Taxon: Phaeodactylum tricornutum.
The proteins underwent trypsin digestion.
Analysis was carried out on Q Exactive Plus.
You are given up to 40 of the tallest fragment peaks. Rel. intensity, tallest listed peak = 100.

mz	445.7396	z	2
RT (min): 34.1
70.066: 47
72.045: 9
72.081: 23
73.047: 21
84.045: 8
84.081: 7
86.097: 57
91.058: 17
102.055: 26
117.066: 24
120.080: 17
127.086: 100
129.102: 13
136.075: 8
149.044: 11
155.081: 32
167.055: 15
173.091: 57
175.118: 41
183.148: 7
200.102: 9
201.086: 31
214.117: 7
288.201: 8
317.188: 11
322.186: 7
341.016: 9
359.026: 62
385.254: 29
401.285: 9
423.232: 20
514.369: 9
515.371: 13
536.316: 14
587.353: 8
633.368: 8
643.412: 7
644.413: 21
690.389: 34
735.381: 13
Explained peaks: y1 +R = 175.118, y2 +F = 322.186, y3 +T = 423.232, y4 +L = 536.316, y5 +P = 633.368, y5 2+ = 317.188, y6 +G = 690.389, b2 +AE = 201.086, a2 = 173.091, imm(P) = 70.066, imm(E-H2O) = 84.045, imm(L/I) = 86.097, imm(E) = 102.055, imm(F) = 120.080
Matches:
* AEGPLTFR | 0.99
Modifications: none
Formula: C40H63N11O12
Calculated monoisotopic mass: 889.4658 Da
Precursor mass error: -1.3 ppm
Explained intensity: 44%
Bond coverage: 6 of 7
Protein's organism: Phaeodactylum tricornutum